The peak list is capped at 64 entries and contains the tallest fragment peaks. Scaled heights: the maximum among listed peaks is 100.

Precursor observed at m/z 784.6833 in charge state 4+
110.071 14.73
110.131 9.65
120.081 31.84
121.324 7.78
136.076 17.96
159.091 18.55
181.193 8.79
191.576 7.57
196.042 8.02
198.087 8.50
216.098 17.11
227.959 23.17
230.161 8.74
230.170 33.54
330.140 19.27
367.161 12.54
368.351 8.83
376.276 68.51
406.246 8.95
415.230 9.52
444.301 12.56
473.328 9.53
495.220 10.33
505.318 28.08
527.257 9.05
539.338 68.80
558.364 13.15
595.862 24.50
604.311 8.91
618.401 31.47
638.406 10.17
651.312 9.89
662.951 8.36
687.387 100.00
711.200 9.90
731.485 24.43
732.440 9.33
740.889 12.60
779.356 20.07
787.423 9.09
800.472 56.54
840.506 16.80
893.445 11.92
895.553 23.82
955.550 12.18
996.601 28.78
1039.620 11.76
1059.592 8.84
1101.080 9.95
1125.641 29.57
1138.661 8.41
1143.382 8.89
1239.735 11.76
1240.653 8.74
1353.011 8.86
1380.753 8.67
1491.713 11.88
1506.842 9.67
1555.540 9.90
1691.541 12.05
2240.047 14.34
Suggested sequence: [TMT6plex]-TIQDLPGPDQWVIFNTQLSTLYK[TMT6plex]
P(correct): 0.90
Modifications: a TMT 6/10/11-plex tag on the N-terminus and a TMT 6/10/11-plex tag on K23; Intensity explained: 41%; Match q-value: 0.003; Order not shown by the fragments: T1-I2, Q3-D4, P6-L18, S19-L21
Annotated peaks: 376.276 (y1); 539.338 (y2); 840.506 (y5); 444.301 (b2); 687.387 (b4); 800.472 (b5); 367.161 (PGPD internal); 495.220 (PGPDQ internal); 120.081 (Imm-F); 136.076 (Imm-Y); 159.091 (Imm-W); 230.170 (cleaved tag)

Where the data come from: Source species: Drosophila melanogaster. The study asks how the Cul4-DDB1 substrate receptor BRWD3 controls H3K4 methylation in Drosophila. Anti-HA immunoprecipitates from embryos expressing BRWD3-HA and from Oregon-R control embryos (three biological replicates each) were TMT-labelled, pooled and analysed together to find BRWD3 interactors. Recorded for this sample: material: embryos; time: 18-24 h after egg laying; extract: anti-HA immunoprecipitation; mixed conditions: BRWD3-HA IP and Oregon-R control IP, 3 replicates each. Proteins were subjected to digestion with trypsin. Instrument: Orbitrap Fusion (fragmentation by HCD).